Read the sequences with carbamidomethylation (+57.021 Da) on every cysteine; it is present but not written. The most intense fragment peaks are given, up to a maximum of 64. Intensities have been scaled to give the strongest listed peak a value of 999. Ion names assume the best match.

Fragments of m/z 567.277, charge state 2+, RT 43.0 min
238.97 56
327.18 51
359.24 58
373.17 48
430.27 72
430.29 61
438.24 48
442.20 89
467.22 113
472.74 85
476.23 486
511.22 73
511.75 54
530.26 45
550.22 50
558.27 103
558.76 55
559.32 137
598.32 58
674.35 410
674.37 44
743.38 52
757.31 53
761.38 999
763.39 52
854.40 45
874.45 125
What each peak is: 359.24 (y3); 373.17 (b4); 430.27 (y4); 442.20 (b5-18); 472.74 (y9-17(2+)); 558.27 (p-18(2+)); 558.76 (p-17(2+)); 559.32 (y5); 674.35 (y6); 743.38 (y7-18); 757.31 (b8-18); 761.38 (y7); 874.45 (y8)
Candidate peptides:
- DGSLSDEAALR	0.99
PTMs: none
Theoretical neutral mass: 1132.5360 Da
Share of listed intensity explained: 65%
Bonds covered: 6 of 10
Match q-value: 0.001
Neutral mass: 1132.539 Da
Order taken from the database: D1-S3, A9-R11

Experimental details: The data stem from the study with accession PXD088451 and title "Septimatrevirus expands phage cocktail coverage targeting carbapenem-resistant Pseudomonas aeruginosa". Proteins were cut into peptides with trypsin. Instrument used: timsTOF HT.